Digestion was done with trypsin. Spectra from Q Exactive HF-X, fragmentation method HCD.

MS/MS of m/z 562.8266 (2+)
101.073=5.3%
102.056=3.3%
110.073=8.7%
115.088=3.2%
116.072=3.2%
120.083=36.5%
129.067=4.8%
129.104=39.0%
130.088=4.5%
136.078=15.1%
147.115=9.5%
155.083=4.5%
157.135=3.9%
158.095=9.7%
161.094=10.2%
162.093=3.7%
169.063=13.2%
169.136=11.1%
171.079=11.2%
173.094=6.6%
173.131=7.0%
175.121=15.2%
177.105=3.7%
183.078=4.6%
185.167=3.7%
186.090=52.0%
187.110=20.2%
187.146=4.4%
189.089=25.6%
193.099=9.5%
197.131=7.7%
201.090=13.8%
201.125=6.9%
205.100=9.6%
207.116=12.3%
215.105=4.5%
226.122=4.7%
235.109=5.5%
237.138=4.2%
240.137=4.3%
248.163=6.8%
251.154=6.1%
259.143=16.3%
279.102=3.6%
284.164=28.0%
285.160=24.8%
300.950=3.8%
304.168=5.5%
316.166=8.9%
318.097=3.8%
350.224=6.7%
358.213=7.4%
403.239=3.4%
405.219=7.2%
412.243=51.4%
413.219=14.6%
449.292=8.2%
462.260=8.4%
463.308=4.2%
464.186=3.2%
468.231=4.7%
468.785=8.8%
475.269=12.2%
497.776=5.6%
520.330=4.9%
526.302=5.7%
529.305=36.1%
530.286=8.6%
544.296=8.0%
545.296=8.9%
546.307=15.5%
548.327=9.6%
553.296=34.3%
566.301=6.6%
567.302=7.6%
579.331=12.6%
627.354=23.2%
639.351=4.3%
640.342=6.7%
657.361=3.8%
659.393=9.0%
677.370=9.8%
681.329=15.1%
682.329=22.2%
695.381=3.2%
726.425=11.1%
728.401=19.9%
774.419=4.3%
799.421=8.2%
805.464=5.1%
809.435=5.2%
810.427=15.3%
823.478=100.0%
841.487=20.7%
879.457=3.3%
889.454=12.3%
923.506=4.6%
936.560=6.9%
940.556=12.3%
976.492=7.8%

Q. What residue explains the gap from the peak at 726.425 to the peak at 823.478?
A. The gap amounts to 97.053; the matching residue is proline (P) at residue mass 97.053.

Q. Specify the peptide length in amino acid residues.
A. Length: 10 residues.

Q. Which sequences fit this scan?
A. TSLPVTLHEK [99%]

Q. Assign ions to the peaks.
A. 102.056 -> imm. E, 110.073 -> imm. H, 129.104 -> y1-H2O, 130.088 -> y1-NH3, 147.115 -> y1, 161.094 -> a2, 171.079 -> b2-H2O, 189.089 -> b2, 284.164 -> b3-H2O, 403.239 -> y7-H2O^2, 412.243 -> y7^2, 413.219 -> y3, 468.785 -> y8^2, 526.302 -> y4, 548.327 -> PVTLH internal, 627.354 -> y5, 677.370 -> PVTLHE internal, 726.425 -> y6, 805.464 -> y7-H2O, 823.478 -> y7, 936.560 -> y8